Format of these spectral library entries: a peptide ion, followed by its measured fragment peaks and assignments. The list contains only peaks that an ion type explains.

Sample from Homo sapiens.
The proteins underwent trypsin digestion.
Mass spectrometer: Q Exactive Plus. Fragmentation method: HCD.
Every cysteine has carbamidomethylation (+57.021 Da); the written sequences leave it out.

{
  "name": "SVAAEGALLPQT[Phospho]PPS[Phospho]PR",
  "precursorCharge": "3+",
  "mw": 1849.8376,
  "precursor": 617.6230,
  "mz_array": [101.0710, 102.0552, 115.0868, 143.0815, 158.0922, 159.1125, 175.1189, 187.1074, 201.0865, 226.1179, 240.1344, 242.1503, 258.1083, 258.1439, 272.1237, 272.1712, 311.1708, 317.1417, 329.1446, 329.1823, 341.1917, 371.1916, 407.1315, 438.2446, 439.1700, 440.2116, 471.2155, 497.2328, 520.2019, 535.2981, 536.2230, 568.2702, 586.2787, 633.2741, 716.3092, 941.4266, 1039.3920],
  "intensity_array": [27, 174, 151, 94, 25, 1000, 152, 409, 68, 194, 62, 128, 129, 178, 48, 661, 75, 47, 104, 41, 97, 57, 181, 198, 64, 24, 232, 154, 64, 480, 48, 145, 48, 383, 72, 169, 65],
  "assignment": ["imm. Q", "imm. E", "int AA-CO", "int AA", "y1-NH3+", "a2+", "y1+", "b2+", "int AE", "int PQ", "b3-H2O+", "int VAA", "int AEG", "b3+", "int AAE", "y2+", "b4-H2O+", "y5++", "int AAEG", "b4+", "y3-H3PO4+", "int VAAE", "int PQT[Phospho]", "y4-H3PO4+", "y3+", "b5-H2O+", "y8-H3PO4++", "b6-H2O+", "y8++", "y5-H3PO4+", "y4+", "b7-H2O+", "b7+", "y5+", "y6-H3PO4+", "y8-H3PO4+", "y8+"]
}
Posterior probability: 0.99

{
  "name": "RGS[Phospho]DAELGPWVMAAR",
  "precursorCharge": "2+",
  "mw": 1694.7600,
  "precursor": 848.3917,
  "mz_array": [102.0553, 104.0531, 112.0871, 157.1080, 158.0922, 159.0912, 175.1189, 197.1031, 214.1290, 246.1570, 283.1501, 317.1941, 398.1765, 448.2332, 496.1541, 526.2521, 799.3947, 887.4490, 1000.5327, 1200.6091],
  "intensity_array": [256, 83, 192, 138, 222, 46, 814, 75, 72, 71, 154, 56, 522, 62, 70, 47, 1000, 154, 175, 248],
  "assignment": ["imm. E", "imm. M", "imm. R-NH3", "y1-H2O+", "y1-NH3+", "imm. W", "y1+", "b2-NH3+", "b2+", "y2+", "b3-H3PO4+", "y3+", "b4-H3PO4+", "y4+", "b4+", "b10-H3PO4++", "precursor-H3PO4++", "y8+", "y9+", "y11+"]
}
Posterior probability: 0.99

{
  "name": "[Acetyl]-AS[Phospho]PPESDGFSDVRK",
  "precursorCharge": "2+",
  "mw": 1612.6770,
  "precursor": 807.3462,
  "mz_array": [102.0551, 120.0805, 129.1022, 130.0862, 147.1125, 183.0757, 199.1074, 227.1020, 280.1287, 303.2134, 402.2815, 506.2250, 517.3069, 526.2121, 604.3437, 618.7980, 658.3135, 667.3209, 701.8315, 708.2813, 751.4116, 758.3555, 923.4582, 1010.4882, 1121.5228, 1218.5752, 1219.5596, 1236.5833],
  "intensity_array": [39, 32, 159, 50, 79, 30, 45, 51, 1000, 62, 509, 88, 37, 44, 56, 77, 19, 276, 35, 46, 18, 220, 89, 153, 32, 63, 59, 513],
  "assignment": ["imm. E", "imm. F", "y1-H2O+", "y1-NH3+", "y1+", "b2-H3PO4+", "int PE-CO", "int PE", "b3-H3PO4+", "y2+", "y3+", "b5-H3PO4+", "y4+", "int PPESD", "y5+", "y11++", "y12-H2O++", "y12++", "y13-H3PO4++", "b7-H3PO4+", "y6+", "precursor-H3PO4++", "y8+", "y9+", "y10-H2O+", "y11-H2O+", "y11-NH3+", "y11+"]
}
Posterior probability: 0.99